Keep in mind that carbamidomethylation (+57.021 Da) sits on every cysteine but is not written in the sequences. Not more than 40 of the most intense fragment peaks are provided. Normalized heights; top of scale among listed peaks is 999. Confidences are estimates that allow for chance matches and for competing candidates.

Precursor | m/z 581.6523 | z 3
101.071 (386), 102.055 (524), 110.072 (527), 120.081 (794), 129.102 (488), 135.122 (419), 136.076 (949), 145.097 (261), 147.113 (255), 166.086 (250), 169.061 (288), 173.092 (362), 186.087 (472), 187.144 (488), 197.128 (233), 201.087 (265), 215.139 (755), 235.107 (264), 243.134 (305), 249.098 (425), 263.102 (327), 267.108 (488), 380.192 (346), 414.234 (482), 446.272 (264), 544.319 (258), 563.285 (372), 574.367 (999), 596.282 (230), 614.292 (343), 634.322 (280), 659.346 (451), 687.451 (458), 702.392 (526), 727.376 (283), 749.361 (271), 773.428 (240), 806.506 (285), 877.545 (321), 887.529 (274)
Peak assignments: 147.113 = y1 +K | 574.367 = y5 | 687.451 = y6 +L | 887.529 = y8 +AE | 267.108 = b2 +EH | 380.192 = b3 +I | 614.292 = b5 +YA | 727.376 = b6 +L | 129.102 = y1-H2O | 249.098 = b2-H2O | 596.282 = b5-H2O | 102.055 = a1 | 110.072 = immonium H | 136.076 = immonium Y
Putative peptide: EHIYALEAELGTLRK
Certainty: 0.99
PTMs: none
Molecular formula: C78H127N21O24
Monoisotopic mass: 1741.9363 Da
Error: -0.7 ppm
Matched intensity: 41%
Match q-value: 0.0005
Measured neutral mass: 1741.935 Da
Order not fixed by the main ion series: E1-H2, Y4-A5, A8-E9, G11-R14

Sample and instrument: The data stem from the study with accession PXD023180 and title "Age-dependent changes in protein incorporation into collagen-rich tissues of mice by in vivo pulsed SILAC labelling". The analysed material came from Mus musculus. Experimental condition: treatment: pulsed SILAC heavy lysine diet. Enzyme used for proteolysis: trypsin. Fragmentation: HCD.